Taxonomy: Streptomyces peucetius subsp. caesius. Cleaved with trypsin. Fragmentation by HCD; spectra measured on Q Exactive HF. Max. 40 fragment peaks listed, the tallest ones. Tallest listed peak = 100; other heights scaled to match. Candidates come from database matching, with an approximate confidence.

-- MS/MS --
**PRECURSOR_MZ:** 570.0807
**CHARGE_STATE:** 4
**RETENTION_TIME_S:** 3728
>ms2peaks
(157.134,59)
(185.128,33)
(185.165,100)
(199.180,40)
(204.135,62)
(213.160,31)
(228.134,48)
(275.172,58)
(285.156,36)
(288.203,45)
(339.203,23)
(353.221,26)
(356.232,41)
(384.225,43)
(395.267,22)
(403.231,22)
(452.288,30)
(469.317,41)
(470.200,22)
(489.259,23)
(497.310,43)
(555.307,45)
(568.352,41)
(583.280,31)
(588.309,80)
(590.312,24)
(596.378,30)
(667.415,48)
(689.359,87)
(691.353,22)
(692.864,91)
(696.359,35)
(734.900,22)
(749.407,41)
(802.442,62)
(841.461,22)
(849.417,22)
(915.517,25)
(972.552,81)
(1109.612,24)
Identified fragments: [(204.135, "y2"), (275.172, "y3"), (403.231, "y4"), (588.309, "y6"), (689.359, "y7"), (802.442, "y8"), (972.552, "y10"), (1109.612, "y11"), (555.307, "y11++"), (692.864, "y14++"), (749.407, "y15++"), (841.461, "y17++"), (213.160, "b2"), (497.310, "b6"), (596.378, "b7"), (667.415, "b8"), (590.312, "y12-NH3++"), (185.165, "a2"), (469.317, "a6"), (157.134, "AI-CO internal"), (185.128, "AI internal"), (228.134, "LGG internal"), (285.156, "GGLG internal")]
Leading candidate: VLGGLGVAIISTSHGLLTGQQAGK [firm]
Elemental formula: C100H173N29O31
Share of listed intensity explained: 69%
Backbone bonds with an ion: 14 of 23
Precursor neutral mass: 2276.294 Da